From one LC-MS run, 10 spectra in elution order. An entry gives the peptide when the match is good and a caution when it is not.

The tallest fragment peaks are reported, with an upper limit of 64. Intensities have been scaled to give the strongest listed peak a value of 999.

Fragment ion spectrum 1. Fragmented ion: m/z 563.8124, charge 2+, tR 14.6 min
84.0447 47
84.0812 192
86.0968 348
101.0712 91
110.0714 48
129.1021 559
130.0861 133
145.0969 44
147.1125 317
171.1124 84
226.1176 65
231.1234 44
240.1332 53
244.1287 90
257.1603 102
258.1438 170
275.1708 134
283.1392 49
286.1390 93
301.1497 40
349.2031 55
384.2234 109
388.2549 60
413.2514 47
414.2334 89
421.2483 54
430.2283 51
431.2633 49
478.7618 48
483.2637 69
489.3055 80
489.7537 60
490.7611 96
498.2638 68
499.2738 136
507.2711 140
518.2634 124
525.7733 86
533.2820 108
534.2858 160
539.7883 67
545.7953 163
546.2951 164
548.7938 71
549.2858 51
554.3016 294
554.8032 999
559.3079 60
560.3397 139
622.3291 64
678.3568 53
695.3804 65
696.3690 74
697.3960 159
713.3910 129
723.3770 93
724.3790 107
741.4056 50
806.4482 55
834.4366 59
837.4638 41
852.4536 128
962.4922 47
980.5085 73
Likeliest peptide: LGDKH[Oxidation]ATLQK 70%
Labelled peaks:
y1: 147.1125
y2: 275.1708
y3: 388.2549
y4: 489.3055
y5: 560.3397
y6: 713.3910
y7 2+: 421.2483
y8 2+: 478.7618
y9 2+: 507.2711
b2: 171.1124
b3: 286.1390
b4: 414.2334
b8: 852.4536
b9: 980.5085
b9 2+: 490.7611
y1-H2O: 129.1021
y1-NH3: 130.0861
y2-H2O: 257.1603
y6-H2O: 695.3804
y6-NH3: 696.3690
y9-H2O 2+: 498.2638
a3: 258.1438
precursor-H2O 2+: 554.8032
DK internal: 244.1287
GDK internal: 301.1497
immonium Q-NH3: 84.0447
immonium K-NH3: 84.0812
immonium L/I: 86.0968
immonium Q: 101.0712
immonium H: 110.0714

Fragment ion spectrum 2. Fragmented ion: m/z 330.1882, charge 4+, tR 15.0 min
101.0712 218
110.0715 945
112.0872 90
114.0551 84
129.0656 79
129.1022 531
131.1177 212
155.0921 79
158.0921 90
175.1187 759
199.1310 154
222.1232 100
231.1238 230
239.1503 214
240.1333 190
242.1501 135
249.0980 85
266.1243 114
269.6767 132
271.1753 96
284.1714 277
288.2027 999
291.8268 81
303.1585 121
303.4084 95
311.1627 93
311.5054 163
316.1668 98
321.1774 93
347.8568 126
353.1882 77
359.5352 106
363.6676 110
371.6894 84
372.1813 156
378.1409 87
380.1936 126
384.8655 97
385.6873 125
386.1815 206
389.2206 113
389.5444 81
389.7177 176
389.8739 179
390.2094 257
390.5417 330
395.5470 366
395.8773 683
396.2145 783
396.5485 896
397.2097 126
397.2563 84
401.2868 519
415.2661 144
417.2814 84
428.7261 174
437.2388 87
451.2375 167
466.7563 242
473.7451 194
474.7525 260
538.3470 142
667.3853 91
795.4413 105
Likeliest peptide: no reliable match

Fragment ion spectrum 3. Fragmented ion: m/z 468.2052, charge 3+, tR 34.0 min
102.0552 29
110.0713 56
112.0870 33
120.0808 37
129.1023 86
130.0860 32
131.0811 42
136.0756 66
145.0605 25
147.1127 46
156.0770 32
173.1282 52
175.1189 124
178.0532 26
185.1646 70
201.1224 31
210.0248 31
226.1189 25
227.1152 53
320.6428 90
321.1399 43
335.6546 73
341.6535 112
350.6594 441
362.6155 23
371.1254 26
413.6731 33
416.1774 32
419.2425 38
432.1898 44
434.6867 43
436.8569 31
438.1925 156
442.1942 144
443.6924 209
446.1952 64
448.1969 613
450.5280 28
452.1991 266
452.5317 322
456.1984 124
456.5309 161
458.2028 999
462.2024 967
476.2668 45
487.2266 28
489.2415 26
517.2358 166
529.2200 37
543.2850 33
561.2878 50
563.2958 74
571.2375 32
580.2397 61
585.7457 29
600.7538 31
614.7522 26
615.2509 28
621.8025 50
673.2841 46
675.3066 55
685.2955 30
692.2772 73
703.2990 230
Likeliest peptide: SRSGEGEVSGLMR plus a calcium ion in place of two protons (+37.947 Da), site not determined 90%
Labelled peaks:
y1: 175.1189
y3: 419.2425
y4: 476.2668
y5: 563.2958
y8 2+: 443.6924
y11 2+: 580.2397
b5: 517.2358
b7 2+: 371.1254
b12 2+: 614.7522
y8-H2O 2+: 434.6867
y11-H2O 2+: 571.2375
b2-NH3: 227.1152
b7-NH3 2+: 362.6155
a5: 489.2415
precursor-H2O 3+: 462.2024
immonium E: 102.0552
immonium R-NH3: 112.0870
b12 2+ isotope: 615.2509

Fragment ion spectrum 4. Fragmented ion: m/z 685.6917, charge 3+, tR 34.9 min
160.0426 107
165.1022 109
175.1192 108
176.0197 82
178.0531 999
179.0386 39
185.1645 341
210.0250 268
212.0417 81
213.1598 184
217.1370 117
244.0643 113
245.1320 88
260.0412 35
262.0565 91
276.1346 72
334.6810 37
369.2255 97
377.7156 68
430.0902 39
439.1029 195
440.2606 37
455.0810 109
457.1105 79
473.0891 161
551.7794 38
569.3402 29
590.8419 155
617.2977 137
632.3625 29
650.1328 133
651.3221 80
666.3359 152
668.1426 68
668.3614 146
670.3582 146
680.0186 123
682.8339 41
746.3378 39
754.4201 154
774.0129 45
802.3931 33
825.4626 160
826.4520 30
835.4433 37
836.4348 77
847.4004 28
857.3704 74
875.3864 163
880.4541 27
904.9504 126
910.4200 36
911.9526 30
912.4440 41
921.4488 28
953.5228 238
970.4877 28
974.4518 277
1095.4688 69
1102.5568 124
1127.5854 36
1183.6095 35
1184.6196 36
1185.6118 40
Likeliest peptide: GRVLVNDAQKVT[Formyl]EGQQER 40%
Labelled peaks:
y1: 175.1192
y5: 617.2977
y6: 746.3378
y7: 875.3864
y8: 974.4518
y9: 1102.5568
y9 2+: 551.7794
y11 2+: 651.3221
b7: 754.4201
b7 2+: 377.7156
b8: 825.4626
b9: 953.5228
b11 2+: 590.8419
y7-H2O: 857.3704
precursor-NH3 3+: 680.0186

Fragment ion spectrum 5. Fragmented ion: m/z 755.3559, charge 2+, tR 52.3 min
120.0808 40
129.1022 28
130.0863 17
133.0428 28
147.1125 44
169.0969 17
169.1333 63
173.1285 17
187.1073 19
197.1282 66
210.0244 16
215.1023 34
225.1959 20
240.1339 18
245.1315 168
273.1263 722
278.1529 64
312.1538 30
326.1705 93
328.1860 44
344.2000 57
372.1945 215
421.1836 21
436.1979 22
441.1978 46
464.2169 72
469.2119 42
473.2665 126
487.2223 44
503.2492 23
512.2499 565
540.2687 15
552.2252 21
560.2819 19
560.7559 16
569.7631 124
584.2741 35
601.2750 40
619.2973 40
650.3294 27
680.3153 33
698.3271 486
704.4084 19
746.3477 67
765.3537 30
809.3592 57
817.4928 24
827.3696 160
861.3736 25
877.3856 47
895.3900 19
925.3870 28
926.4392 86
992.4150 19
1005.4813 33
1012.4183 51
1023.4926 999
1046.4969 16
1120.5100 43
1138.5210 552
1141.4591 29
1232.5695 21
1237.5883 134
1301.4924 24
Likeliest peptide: [Formyl]-MIVDPVEPHGEMK 75%
Labelled peaks:
y1: 147.1125
y2: 278.1529
y4: 464.2169
y5: 601.2750
y6: 698.3271
y7: 827.3696
y8: 926.4392
y9: 1023.4926
y9 2+: 512.2499
y10: 1138.5210
y10 2+: 569.7631
y11: 1237.5883
y11 2+: 619.2973
b2: 273.1263
b3: 372.1945
b4: 487.2223
b5: 584.2741
b9: 1046.4969
b11: 1232.5695
y1-H2O: 129.1022
y1-NH3: 130.0863
y6-H2O: 680.3153
y7-H2O: 809.3592
y9-H2O: 1005.4813
y9-H2O 2+: 503.2492
y10-H2O: 1120.5100
y10-H2O 2+: 560.7559
b4-H2O: 469.2119
a2: 245.1315
a3: 344.2000
precursor-H2O 2+: 746.3477
PV-CO internal: 169.1333
VD-CO internal: 187.1073
PV internal: 197.1282
VD internal: 215.1023
VDP internal: 312.1538
PVE internal: 326.1705
IVD internal: 328.1860
EPHG internal: 421.1836
DPVE internal: 441.1978
PHGEM internal: 552.2252
PVEPH internal: 560.2819

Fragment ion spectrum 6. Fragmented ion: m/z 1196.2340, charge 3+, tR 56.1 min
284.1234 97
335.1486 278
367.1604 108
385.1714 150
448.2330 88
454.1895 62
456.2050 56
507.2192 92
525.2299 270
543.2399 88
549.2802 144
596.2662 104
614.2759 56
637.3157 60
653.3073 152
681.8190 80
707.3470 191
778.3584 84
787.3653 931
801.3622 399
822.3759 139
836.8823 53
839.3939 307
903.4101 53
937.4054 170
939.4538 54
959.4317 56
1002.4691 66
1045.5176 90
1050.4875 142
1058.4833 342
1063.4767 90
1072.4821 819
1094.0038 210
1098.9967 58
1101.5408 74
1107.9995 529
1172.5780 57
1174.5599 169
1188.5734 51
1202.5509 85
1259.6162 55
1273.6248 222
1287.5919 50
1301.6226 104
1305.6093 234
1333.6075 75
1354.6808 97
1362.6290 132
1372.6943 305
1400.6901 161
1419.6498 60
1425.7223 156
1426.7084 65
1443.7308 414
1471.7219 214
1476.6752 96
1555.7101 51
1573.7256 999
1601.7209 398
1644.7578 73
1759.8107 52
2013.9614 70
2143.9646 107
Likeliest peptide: LASPSGSTSSGLEVVAPEGTS[Formyl]APGGGPGTLDDSATIC[Carbamidomethyl]R 65%; alternatively LASPSGSTSSGLEVVAPEGT[Formyl]SAPGGGPGTLDDSATIC[Carbamidomethyl]R 25%
Labelled peaks, taking the likeliest candidate:
y2: 335.1486
y3: 448.2330
y4: 549.2802
y6: 707.3470
y7: 822.3759
y8: 937.4054
y9: 1050.4875
y12: 1305.6093
y12 2+: 653.3073
y13: 1362.6290
y13 2+: 681.8190
y14: 1419.6498
y15: 1476.6752
y16: 1573.7256
y16 2+: 787.3653
y17: 1644.7578
y20 2+: 959.4317
y22: 2143.9646
y22 2+: 1072.4821
y23 2+: 1107.9995
b12: 1045.5176
b13: 1174.5599
b14: 1273.6248
b15: 1372.6943
b16: 1443.7308
b22: 2013.9614
y11-NH3 2+: 596.2662
y12-H2O: 1287.5919
y16-H2O: 1555.7101
y16-H2O 2+: 778.3584
y22-H2O 2+: 1063.4767
y23-H2O 2+: 1098.9967
b15-H2O: 1354.6808
b16-H2O: 1425.7223
PEG internal: 284.1234
PEGT internal: 385.1714

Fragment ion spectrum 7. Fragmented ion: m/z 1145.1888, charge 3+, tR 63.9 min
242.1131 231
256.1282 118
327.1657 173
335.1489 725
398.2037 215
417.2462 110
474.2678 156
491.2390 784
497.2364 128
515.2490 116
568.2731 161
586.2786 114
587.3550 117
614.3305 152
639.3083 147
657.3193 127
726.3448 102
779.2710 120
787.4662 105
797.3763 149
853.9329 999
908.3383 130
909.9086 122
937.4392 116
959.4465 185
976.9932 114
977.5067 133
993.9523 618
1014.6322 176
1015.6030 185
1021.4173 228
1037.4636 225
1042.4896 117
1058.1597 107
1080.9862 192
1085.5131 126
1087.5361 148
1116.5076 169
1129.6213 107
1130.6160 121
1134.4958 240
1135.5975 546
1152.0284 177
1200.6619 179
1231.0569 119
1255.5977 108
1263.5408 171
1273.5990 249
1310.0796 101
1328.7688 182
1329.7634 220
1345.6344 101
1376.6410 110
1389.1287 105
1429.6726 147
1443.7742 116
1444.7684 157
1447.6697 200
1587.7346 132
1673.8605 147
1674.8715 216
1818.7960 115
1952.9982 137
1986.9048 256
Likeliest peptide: STAPSAAASASASAAASSPAGGGAEALELLEHC[Trioxidation]GVC[Carbamidomethyl]R 85%
Labelled peaks:
y2: 335.1489
y4: 491.2390
y7: 908.3383
y8: 1021.4173
y9: 1134.4958
y10: 1263.5408
y11: 1376.6410
y17: 1818.7960
y17 2+: 909.9086
y19 2+: 993.9523
y20 2+: 1037.4636
y21 2+: 1080.9862
y22 2+: 1116.5076
y23 2+: 1152.0284
y25 2+: 1231.0569
y27 2+: 1310.0796
y28 2+: 1345.6344
y29 2+: 1389.1287
y34 2+: 1587.7346
b6: 515.2490
b7: 586.2786
b8: 657.3193
b16: 1273.5990
b18: 1447.6697
b25: 1986.9048
b3-H2O: 242.1131
b6-H2O: 497.2364
b7-H2O: 568.2731
b8-H2O: 639.3083
b9-H2O: 726.3448
b10-H2O: 797.3763
b13-H2O: 1042.4896
b16-H2O: 1255.5977
b18-H2O: 1429.6726
APS internal: 256.1282
APSA internal: 327.1657
PSAAA internal: 398.2037

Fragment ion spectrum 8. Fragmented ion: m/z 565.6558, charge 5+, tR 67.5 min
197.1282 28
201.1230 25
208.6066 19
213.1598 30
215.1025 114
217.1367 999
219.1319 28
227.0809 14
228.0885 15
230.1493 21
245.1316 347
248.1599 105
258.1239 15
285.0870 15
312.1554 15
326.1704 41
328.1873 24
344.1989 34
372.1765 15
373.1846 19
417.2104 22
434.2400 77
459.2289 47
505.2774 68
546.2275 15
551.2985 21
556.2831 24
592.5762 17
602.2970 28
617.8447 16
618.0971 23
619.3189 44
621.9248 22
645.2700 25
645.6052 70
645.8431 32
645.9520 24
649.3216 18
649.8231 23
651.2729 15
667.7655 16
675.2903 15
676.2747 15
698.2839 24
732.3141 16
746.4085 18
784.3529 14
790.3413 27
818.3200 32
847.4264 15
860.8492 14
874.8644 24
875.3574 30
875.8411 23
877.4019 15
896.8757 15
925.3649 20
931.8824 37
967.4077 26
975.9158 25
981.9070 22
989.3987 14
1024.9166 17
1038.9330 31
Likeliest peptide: MIVDPVEPHGEMKFQWDLNAWTK with an iron(III) ion in place of three protons (+52.911 Da) (unlocalised) 90%
Labelled peaks:
y2: 248.1599
y3: 434.2400
y4: 505.2774
y5: 619.3189
y7: 847.4264
y13 2+: 875.3574
b2: 245.1316
b3: 344.1989
b4: 459.2289
b5: 556.2831
b16 2+: 989.3987
b17 3+: 698.2839
y2-H2O: 230.1493
y3-NH3: 417.2104
y5-NH3: 602.2970
a2: 217.1367
PV internal: 197.1282
IV internal: 213.1598
VD internal: 215.1025
AW internal: 258.1239
VDP internal: 312.1554
PVE internal: 326.1704
IVD internal: 328.1873

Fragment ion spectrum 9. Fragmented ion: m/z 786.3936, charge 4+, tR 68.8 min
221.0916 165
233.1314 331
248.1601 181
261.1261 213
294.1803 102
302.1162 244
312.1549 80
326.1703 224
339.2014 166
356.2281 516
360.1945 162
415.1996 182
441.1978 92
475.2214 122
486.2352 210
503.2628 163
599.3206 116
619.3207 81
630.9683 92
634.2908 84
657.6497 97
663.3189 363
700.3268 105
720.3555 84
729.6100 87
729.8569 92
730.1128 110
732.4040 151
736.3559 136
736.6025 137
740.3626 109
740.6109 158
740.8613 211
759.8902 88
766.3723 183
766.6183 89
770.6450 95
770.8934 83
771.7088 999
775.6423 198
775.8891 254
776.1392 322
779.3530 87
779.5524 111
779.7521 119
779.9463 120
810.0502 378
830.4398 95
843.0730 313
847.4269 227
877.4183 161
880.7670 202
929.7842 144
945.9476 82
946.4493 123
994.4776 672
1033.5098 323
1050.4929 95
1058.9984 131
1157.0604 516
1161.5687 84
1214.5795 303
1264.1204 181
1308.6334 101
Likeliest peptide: ALK[Carbamyl]M[Oxidation]IVDPVEPHGEMKFQWDLNAWTK 75%; alternatively [Carbamyl]-ALKM[Oxidation]IVDPVEPHGEMKFQWDLNAWTK 15%
Labelled peaks, taking the likeliest candidate:
y2: 248.1601
y5: 619.3207
y6: 732.4040
y7: 847.4269
y8: 1033.5098
y9: 1161.5687
y10: 1308.6334
y14 2+: 877.4183
y15 2+: 945.9476
y15 3+: 630.9683
y16 2+: 994.4776
y16 3+: 663.3189
y17 2+: 1058.9984
y19 2+: 1157.0604
y19 3+: 771.7088
y20 2+: 1214.5795
y20 3+: 810.0502
y21 3+: 843.0730
y22 3+: 880.7670
y23 3+: 929.7842
y24 4+: 740.3626
b3: 356.2281
b4: 503.2628
b7: 830.4398
y17-NH3 2+: 1050.4929
b3-NH3: 339.2014
b4-NH3: 486.2352
b5-NH3: 599.3206
M[Oxidation]I-CO internal: 233.1314
M[Oxidation]I internal: 261.1261
VDP internal: 312.1549
PVE internal: 326.1703
M[Oxidation]IV internal: 360.1945
WDL internal: 415.1996
DPVE internal: 441.1978
M[Oxidation]IVD internal: 475.2214
y24 4+ isotope: 740.6109
y24 4+ 2nd isotope: 740.8613
y15 2+ isotope: 946.4493

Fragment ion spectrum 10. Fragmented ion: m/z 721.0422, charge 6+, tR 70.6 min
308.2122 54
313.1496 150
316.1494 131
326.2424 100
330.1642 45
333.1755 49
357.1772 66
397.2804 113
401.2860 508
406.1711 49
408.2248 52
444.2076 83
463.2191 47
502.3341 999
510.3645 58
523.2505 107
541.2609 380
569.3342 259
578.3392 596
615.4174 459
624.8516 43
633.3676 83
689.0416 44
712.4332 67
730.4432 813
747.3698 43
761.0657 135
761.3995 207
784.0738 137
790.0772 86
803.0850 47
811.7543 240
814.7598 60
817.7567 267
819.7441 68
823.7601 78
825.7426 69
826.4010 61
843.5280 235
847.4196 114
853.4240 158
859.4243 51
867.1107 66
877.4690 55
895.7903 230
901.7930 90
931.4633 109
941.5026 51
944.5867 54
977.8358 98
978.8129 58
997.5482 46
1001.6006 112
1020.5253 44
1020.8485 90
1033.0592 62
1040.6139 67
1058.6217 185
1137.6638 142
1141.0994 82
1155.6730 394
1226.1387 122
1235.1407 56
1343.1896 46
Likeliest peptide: VLLALFC[Carbamidomethyl]H[Oxidation]EPC[Carbamidomethyl]RPLHQLATDSTFSLDQPGGTLDLTLIR 15%; alternatively VLLALFC[Carbamidomethyl]HEPC[Carbamidomethyl]RPLH[Oxidation]QLATDSTFSLDQPGGTLDLTLIR 15%; alternatively VLLALFC[Carbamidomethyl]HEP[Oxidation]C[Carbamidomethyl]RPLHQLATDSTFSLDQPGGTLDLTLIR 5%
Labelled peaks, taking the likeliest candidate:
y3: 401.2860
y4: 502.3341
y5: 615.4174
y5 2+: 308.2122
y6: 730.4432
y7: 843.5280
y9: 1001.6006
y10: 1058.6217
y11: 1155.6730
y11 2+: 578.3392
y24 3+: 867.1107
b3: 326.2424
b4: 397.2804
b5: 510.3645
b21 3+: 825.7426
b22 3+: 859.4243
y6-H2O: 712.4332
y10-H2O: 1040.6139
y11-H2O: 1137.6638
y11-H2O 2+: 569.3342
y12-H2O 2+: 633.3676
b14-NH3 2+: 853.4240
PGGT internal: 313.1496
SLD internal: 316.1494
TLD internal: 330.1642
LDQ internal: 357.1772
SLDQ internal: 444.2076
FSLD internal: 463.2191
PGGTLD internal: 541.2609

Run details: The biological material was derived from Homo sapiens. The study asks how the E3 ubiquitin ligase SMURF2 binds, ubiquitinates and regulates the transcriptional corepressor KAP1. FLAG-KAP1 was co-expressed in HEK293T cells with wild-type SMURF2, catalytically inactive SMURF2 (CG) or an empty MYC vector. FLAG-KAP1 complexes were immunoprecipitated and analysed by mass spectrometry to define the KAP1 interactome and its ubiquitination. HEK293T cells co-transfected (PEI); NP-40 lysis; anti-FLAG (or anti-MYC) immunoprecipitation; urea elution; LC-MS/MS on Q Exactive; Proteome Discoverer searches including GlyGly (ubiquitin remnant) and phospho modifications. Proteins were cut into peptides with trypsin. Setup: Q Exactive, HCD.